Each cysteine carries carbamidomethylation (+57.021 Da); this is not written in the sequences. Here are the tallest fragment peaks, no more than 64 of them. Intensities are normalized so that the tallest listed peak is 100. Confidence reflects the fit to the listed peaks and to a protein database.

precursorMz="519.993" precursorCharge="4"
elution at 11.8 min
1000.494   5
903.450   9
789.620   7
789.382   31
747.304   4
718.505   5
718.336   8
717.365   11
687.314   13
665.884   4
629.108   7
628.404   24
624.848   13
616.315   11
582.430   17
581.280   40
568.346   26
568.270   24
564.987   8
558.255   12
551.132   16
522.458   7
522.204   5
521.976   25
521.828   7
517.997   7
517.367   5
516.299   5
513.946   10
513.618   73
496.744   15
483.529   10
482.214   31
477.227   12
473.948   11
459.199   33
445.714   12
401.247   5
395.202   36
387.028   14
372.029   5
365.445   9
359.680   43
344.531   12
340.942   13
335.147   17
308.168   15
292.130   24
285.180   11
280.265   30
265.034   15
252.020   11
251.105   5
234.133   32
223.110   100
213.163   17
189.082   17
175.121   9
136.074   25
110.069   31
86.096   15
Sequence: EHHHGVGQRSYAHVFCR
Assignment confidence: good
Next best: none found
Modifications: only the fixed ones
Explained intensity: 30%
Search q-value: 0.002
Fragment annotation:
- 110.069: imm. H
- 136.074: imm. Y
- 175.121: y1
- 308.168: int(AHV)
- 335.147: y2
- 359.680: y5^2
- 395.202: y6^2
- 459.199: int(SYAH)
- 482.214: y3
- 581.280: y4
- 718.336: y5
- 789.382: y6

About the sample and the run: Enzyme used for proteolysis: trypsin. Fragmentation type: CID.